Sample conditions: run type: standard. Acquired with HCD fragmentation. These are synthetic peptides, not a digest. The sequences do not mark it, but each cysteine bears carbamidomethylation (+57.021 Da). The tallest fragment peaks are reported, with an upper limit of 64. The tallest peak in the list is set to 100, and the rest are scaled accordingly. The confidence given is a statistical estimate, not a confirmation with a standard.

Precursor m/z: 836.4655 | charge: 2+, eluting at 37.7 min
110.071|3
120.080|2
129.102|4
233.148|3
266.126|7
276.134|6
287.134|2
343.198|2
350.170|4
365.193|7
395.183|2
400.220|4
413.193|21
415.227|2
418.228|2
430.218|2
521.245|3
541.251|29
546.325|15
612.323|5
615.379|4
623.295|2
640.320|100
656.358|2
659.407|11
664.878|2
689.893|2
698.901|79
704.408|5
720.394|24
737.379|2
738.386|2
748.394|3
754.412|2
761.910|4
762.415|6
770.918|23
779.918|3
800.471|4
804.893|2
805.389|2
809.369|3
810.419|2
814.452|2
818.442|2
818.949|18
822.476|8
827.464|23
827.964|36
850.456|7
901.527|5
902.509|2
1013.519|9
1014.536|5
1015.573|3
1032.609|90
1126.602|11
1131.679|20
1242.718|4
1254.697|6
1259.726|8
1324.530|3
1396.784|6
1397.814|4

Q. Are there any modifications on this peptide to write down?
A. None to report.

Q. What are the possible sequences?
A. FQHQVPLYLKGQTL
Match confidence: 0.99
Close rivals: none found

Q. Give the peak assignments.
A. [(110.071, "immonium H"), (120.080, "immonium F"), (233.148, "y2"), (266.126, "internal QH"), (276.134, "b2"), (287.134, "internal GQT"), (343.198, "y3-H2O"), (365.193, "internal HQV"), (395.183, "b3-H2O"), (400.220, "y4-H2O"), (413.193, "b3"), (415.227, "internal KGQT"), (418.228, "y4"), (541.251, "b4"), (546.325, "y5"), (612.323, "a5"), (623.295, "b5-NH3"), (640.320, "b5"), (656.358, "b11^2"), (659.407, "y6"), (689.893, "y12-H2O^2"), (698.901, "y12^2"), (720.394, "b12^2"), (737.379, "b6"), (754.412, "y13-NH3^2"), (761.910, "b13-H2O^2"), (762.415, "b13-H2O^2 M+1"), (770.918, "b13^2"), (822.476, "y7"), (827.464, "parent-H2O^2"), (827.964, "parent-H2O^2 M+1"), (850.456, "b7"), (1013.519, "b8"), (1015.573, "y9-NH3"), (1032.609, "y9"), (1126.602, "b9"), (1131.679, "y10"), (1242.718, "y11-NH3"), (1254.697, "b10"), (1259.726, "y11"), (1396.784, "y12")]

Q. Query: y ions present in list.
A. y2, y4, y5, y6, y7, y9, y10, y11 and y12.

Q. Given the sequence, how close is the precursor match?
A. Calc. m/z 836.4645, error +1.2 ppm.